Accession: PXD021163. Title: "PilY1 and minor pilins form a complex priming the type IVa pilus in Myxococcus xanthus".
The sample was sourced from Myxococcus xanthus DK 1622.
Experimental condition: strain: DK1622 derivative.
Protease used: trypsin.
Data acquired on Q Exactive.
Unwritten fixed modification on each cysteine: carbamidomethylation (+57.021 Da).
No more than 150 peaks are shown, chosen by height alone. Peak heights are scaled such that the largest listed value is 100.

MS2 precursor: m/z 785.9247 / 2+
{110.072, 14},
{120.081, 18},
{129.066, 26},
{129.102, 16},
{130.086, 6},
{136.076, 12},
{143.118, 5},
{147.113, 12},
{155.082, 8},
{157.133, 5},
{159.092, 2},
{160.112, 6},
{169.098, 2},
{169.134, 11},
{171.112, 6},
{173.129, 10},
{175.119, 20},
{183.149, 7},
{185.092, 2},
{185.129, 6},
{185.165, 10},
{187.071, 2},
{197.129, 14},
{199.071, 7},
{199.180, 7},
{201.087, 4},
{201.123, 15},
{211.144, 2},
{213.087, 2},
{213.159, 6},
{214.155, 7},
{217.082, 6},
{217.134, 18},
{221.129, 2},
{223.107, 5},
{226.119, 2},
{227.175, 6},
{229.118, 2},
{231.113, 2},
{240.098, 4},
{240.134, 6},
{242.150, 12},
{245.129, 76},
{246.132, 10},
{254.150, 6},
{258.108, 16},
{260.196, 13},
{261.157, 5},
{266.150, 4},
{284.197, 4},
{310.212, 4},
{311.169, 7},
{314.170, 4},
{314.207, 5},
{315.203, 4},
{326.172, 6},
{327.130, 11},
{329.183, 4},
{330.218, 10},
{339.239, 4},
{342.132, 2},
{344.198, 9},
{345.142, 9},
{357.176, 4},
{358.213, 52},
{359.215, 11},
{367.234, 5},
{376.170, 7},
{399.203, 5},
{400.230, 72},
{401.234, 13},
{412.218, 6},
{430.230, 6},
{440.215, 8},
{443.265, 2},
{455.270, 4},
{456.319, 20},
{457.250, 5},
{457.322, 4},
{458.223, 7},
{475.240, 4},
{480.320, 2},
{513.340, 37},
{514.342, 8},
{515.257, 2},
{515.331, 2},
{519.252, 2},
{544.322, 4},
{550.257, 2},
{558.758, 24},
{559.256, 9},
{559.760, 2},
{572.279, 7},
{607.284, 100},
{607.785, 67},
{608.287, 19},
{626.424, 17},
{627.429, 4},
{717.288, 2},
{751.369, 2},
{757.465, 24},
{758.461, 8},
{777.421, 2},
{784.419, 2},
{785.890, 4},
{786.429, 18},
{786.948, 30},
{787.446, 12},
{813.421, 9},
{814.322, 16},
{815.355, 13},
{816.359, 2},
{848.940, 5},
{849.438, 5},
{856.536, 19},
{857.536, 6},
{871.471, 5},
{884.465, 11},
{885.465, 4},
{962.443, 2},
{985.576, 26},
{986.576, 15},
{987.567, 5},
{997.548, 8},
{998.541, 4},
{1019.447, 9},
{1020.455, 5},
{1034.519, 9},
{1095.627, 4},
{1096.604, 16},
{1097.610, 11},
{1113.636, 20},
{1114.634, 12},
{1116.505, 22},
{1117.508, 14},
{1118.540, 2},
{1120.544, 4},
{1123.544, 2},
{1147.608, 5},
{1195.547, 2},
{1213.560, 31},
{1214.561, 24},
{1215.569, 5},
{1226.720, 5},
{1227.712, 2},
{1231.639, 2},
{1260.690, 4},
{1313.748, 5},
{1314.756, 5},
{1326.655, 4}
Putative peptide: GAESLQEVMLGPVLK
Estimated confidence: 90%
Chemical formula: C69H119N17O22S
Calculated monoisotopic mass: 1569.8436 Da
Mass error: -5.6 ppm
Intensity explained: 28%
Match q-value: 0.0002
Protein: PhoH-like protein (MXAN_4738, Q1D373)
Residues: 100-114
Observed mass: 1569.835 Da
Residues the ladder does not order: G1-A2, P12-V13
Ion assignments: 147.113 is y1, 260.196 is y2, 456.319 is y4, 513.340 is y5, 626.424 is y6, 757.465 is y7, 856.536 is y8, 985.576 is y9, 1113.636 is y10, 1226.720 is y11, 1313.748 is y12, 129.066 is b2, 258.108 is b3, 345.142 is b4, 458.223 is b5, 129.102 is y1-H2O, 130.086 is y1-NH3, 1095.627 is y10-H2O, 1096.604 is y10-NH3, 240.098 is b3-H2O, 327.130 is b4-H2O, 440.215 is b5-H2O, 430.230 is a5, 777.421 is prec-NH3++, 254.150 is internal GPV, 310.212 is internal PVL, 311.169 is internal SLQ-H2O, 329.183 is internal SLQ, 344.198 is internal VML, 357.176 is internal QEV, 367.234 is internal LGPV, 457.322 is y4 iso1, 514.342 is y5 iso1, 627.429 is y6 iso1, 758.461 is y7 iso1, 857.536 is y8 iso1, 986.576 is y9 iso1, 1097.610 is y10-NH3 iso1, 1114.634 is y10 iso1, 1314.756 is y12 iso1